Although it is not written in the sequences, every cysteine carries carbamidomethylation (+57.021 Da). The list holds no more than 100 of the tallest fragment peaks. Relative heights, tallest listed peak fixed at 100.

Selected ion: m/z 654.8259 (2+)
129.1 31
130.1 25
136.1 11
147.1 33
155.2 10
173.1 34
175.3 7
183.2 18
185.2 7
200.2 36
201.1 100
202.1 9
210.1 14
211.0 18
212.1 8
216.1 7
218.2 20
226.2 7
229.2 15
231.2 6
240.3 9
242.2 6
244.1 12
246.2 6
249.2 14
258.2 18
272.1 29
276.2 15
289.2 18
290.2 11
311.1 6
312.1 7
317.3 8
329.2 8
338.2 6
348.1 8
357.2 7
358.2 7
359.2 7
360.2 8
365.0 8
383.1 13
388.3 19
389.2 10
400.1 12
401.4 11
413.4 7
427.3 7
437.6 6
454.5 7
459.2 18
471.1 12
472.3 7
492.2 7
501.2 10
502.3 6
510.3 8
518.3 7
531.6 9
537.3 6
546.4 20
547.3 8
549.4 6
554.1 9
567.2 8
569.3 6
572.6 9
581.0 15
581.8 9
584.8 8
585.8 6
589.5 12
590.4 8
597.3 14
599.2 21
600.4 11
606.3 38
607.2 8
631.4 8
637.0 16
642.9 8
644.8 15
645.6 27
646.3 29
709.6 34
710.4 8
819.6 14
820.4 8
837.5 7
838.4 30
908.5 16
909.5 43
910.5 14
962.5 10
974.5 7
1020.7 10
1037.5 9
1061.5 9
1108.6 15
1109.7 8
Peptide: QFRYQDAAGPR - almost certain, 99%
Modifications: none
Elemental formula: C57H85N19O17
Mass error: +0.1 ppm
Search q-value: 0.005
From protein: SCAN domain-containing protein 1 (SCAND1, P57086)
Order taken from the database: Q1-F2, R3-D6
Peak labels:
immonium Y 136.1
y1 175.3
b2-H2O 258.2
y2 272.1
b2 276.2
y3-NH3 312.1
y3 329.2
y4-NH3 383.1
y4 400.1
y5 471.1
a4 567.2
y6-NH3 569.3
b6-H2O 820.4
b6 838.4
b7 909.5
b7 iso1 910.5
b8-H2O 962.5
b9 1037.5

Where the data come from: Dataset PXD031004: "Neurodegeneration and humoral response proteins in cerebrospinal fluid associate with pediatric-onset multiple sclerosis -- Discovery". Biological source: Homo sapiens. Recorded for this sample: material: cerebrospinal fluid; time: first demyelinating attack. The proteins were cleaved with trypsin. Measurements were performed with Orbitrap Fusion as the instrument. The fragment scans are low resolution (about ±0.5 m/z).